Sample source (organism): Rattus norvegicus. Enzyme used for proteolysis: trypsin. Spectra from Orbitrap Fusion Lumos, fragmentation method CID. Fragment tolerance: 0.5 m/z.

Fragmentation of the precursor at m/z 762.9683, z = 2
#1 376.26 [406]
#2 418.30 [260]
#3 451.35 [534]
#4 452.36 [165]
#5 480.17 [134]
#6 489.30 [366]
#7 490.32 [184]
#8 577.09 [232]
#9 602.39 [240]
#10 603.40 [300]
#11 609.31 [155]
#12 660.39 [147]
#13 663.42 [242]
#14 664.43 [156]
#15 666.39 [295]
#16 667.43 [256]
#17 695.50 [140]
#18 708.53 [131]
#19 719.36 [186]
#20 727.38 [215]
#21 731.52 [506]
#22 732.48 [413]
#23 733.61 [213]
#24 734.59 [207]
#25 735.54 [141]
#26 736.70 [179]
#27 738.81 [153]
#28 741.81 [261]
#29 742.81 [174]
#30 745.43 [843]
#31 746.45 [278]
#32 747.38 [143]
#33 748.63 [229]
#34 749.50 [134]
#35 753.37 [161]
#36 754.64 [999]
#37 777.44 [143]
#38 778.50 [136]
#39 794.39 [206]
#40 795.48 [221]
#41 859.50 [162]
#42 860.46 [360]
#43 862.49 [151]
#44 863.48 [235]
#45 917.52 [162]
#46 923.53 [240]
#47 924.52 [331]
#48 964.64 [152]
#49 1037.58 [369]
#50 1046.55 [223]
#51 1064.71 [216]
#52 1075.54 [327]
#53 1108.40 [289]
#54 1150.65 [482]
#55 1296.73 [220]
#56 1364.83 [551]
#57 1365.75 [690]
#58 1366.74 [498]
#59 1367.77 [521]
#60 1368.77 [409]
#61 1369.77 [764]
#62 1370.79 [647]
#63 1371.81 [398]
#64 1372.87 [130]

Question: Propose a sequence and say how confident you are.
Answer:
1. [TMTpro]-ALLEQSQK[TMTpro] | 99%

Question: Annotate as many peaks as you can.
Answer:
b1 376.26
y1 451.35
y1 iso1 452.36
b2 489.30
b3 602.39
y3 666.39
b4 731.52
y4-17 777.44
y4 794.39
b5 859.50
y5 923.53

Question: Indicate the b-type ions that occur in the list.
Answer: b1, b2, b3, b4 and b5.

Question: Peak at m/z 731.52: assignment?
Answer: That peak, m/z 731.52, is b4: the first 4 residues (ALLE), charge 1+.

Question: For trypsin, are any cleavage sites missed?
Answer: Missed cleavages: none.